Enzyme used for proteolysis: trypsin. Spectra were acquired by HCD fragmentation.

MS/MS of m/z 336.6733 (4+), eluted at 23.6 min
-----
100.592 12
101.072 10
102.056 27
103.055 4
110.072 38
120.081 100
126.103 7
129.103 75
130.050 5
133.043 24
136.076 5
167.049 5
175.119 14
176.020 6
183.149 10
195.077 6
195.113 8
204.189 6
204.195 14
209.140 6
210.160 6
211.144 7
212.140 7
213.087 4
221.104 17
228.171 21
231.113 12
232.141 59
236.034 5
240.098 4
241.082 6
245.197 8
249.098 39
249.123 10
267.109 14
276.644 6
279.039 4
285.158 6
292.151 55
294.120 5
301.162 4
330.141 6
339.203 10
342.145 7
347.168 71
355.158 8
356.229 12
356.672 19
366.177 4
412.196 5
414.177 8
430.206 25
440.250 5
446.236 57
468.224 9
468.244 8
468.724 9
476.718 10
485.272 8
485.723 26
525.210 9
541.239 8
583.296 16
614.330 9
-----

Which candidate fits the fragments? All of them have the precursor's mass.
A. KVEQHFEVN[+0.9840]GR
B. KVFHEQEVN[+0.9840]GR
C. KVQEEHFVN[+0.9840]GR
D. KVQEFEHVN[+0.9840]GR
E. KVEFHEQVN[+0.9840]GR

D; KVQEFEHVN[+0.9840]GR.

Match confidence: very strong
Ion assignments: 101.07: imm Q | 102.06: imm E | 110.07: imm H | 120.08: imm F | 175.12: y1 | 210.16: b2-H2O | 211.14: b2-NH3 | 228.17: b2 | 232.14: y2 | 249.10: internal-EH-H2O | 267.11: internal-EH | 292.15: y5 2+ | 330.14: y3-NH3 | 339.20: b3-NH3 | 347.17: y3 | 356.23: b3 | 356.67: y6 2+ | 366.18: internal-EHV | 414.18: internal-FEH | 430.21: y7 2+ | 446.24: y4 | 468.24: b4-NH3 | 485.27: b4 | 485.72: y8-H2O 2+ | 583.30: y5 | 614.33: b5-H2O